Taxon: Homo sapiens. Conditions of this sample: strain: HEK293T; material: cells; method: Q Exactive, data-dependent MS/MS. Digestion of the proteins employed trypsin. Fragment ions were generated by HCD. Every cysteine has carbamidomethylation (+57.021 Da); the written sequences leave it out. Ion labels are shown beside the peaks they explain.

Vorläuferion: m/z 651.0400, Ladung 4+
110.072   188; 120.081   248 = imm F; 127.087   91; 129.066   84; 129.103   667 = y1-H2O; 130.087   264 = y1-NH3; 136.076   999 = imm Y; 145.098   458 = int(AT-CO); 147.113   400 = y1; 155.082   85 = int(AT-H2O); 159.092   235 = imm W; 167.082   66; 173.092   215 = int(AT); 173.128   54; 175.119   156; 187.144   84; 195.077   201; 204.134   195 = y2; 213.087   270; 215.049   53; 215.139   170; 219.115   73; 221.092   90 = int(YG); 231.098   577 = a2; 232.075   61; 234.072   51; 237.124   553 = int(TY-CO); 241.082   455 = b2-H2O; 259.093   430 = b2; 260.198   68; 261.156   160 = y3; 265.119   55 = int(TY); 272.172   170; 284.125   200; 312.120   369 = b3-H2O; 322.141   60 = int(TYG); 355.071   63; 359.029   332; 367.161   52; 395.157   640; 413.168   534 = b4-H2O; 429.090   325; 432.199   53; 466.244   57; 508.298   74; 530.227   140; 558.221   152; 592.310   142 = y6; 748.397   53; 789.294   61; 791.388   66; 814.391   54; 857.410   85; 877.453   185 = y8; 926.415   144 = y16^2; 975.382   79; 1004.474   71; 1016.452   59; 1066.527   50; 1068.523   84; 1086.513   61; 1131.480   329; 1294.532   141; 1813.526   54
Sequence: EEATYGVWAERDSDDERPSFGGK
Estimated confidence: 0.90
Lower-ranked matches: none
Mods: none
Explained intensity: 59%
Backbone bonds with an ion: 7 of 22
Measured neutral mass: 2600.131 Da